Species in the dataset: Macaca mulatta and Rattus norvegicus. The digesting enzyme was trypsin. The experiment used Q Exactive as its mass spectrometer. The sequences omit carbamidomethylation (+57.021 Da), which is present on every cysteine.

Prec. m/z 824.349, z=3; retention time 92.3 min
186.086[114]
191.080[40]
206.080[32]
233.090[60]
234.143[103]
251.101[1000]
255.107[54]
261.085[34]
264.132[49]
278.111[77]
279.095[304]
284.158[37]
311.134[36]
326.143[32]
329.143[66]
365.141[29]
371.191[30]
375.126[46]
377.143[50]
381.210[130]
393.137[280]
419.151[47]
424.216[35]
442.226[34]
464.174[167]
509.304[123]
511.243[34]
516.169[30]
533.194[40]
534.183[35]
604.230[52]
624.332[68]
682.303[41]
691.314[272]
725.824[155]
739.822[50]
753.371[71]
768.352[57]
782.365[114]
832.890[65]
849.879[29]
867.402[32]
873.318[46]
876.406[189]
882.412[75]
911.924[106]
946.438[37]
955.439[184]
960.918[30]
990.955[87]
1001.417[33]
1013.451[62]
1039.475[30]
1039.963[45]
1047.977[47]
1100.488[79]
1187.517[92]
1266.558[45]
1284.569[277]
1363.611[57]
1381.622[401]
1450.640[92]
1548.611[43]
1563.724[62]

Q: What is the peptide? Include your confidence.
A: DYNASASTIS(ph)PPSSMEEDKFSK
Match probability: 99%

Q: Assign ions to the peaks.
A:
* 186.09 = internal NA
* 234.14 = y2
* 251.10 = a2
* 261.09 = b2-H2O
* 278.11 = internal YN
* 279.10 = b2
* 365.14 = a3
* 375.13 = b3-H2O
* 381.21 = y3
* 393.14 = b3
* 464.17 = b4
* 509.30 = y4
* 533.19 = b5-H2O
* 534.18 = b5-NH3
* 604.23 = b6-H2O
* 624.33 = y5
* 682.30 = y12-H2O^2
* 691.31 = y12^2
* 725.82 = y13-H3PO4^2
* 753.37 = y6
* 782.37 = y14-H3PO4^2
* 832.89 = y15-H3PO4^2
* 876.41 = y16-H3PO4^2
* 882.41 = y7
* 911.92 = y17-H3PO4^2
* 955.44 = y18-H3PO4^2
* 960.92 = y17^2
* 990.96 = y19-H3PO4^2
* 1013.45 = y8
* 1047.98 = y20-H3PO4^2
* 1100.49 = y9
* 1187.52 = y10
* 1266.56 = y11-H2O
* 1284.57 = y11
* 1363.61 = y12-H2O
* 1381.62 = y12
* 1450.64 = y13-H3PO4
* 1548.61 = y13
* 1563.72 = y14-H3PO4